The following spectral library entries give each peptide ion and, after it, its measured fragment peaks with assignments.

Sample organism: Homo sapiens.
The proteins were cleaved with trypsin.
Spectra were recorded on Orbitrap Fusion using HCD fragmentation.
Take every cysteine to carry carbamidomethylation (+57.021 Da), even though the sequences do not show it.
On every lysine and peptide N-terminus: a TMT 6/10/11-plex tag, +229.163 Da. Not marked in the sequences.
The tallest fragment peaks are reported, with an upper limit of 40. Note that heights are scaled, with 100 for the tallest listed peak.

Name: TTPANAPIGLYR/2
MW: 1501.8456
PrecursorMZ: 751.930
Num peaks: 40
136.08 24 Imm-Y
158.09 12 y1-NH3
173.15 11
175.12 46 y1
175.16 11
183.15 11
188.16 10
230.17 100 whole tag
268.17 19 int(PIG)
287.19 11
303.22 26 a1
321.16 16 y2-NH3
331.22 49 b1
354.18 8 int(PANA)
376.28 10
388.24 11
393.22 12
404.27 19 a2
432.27 32 b2
600.35 9 b4
674.35 10
688.30 11
701.40 10 y6-NH3
714.40 24 b5
718.42 23 y6
729.92 14
757.44 11 a6
785.43 38 b6
789.46 14 y7
903.50 9 y8
1052.59 8 b9
1071.59 64 y10
1128.61 11
1172.64 19 y11
1273.69 15
1302.70 9
1303.71 10
1344.72 13
1345.72 42
1346.73 49
Probability: 0.99